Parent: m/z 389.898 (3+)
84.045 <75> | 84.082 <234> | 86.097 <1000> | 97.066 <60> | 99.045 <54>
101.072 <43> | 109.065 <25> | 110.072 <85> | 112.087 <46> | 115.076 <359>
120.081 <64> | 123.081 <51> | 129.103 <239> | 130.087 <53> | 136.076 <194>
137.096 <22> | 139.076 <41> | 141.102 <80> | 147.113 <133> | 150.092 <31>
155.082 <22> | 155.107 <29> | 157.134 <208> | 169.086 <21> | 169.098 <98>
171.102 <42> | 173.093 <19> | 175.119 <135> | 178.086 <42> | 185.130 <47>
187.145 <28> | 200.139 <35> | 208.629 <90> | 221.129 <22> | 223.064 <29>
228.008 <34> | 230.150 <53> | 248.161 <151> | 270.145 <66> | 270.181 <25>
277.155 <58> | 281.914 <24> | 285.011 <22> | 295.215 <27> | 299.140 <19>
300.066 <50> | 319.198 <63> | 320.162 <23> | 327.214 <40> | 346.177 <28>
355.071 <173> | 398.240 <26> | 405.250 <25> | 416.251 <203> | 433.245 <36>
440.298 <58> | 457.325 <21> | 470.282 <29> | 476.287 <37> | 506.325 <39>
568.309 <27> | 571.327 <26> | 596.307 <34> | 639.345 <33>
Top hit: AKLYYIPATK
Reliability: 99%
Runners-up: none close
Chemical formula: C57H90N12O14 | Monoisotopic mass: 1166.6699 Da | Bond coverage: 7 of 9 | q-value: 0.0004 | Precursor neutral mass: 1166.672 Da | Residues whose order the peaks leave open: A1-K2, L3-Y4
Interpreted peaks:
- imm(K-NH3), 84.082
- imm(L/I), 86.097
- y1-H2O, 129.103
- y1-NH3, 130.087
- imm(Y), 136.076
- internal PA-CO, 141.102
- y1, 147.113
- internal AT-H2O, 155.082
- internal PA, 169.098
- internal AT, 173.093
- b2, 200.139
- y4²⁺, 208.629
- y2-H2O, 230.150
- y2, 248.161
- internal PAT, 270.145
- internal LY, 277.155
- b3-H2O, 295.215
- y3, 319.198
- y4-H2O, 398.240
- internal KLY, 405.250
- y4, 416.251
- b4, 476.287
- internal KLYY, 568.309
- b5, 639.345

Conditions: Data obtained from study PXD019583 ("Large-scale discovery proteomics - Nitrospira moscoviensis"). The sample was obtained from Nitrospira moscoviensis. Conditions of this sample: strain: M-1; genome: NZ_CP011801.1; material: cells; medium: NOB mineral salts medium with nitrite; setting: membrane bioreactor, steady state; extract: membrane protein fraction (DDM solubilised). Enzymatic digestion was performed using trypsin. For these measurements the instrument was Q Exactive.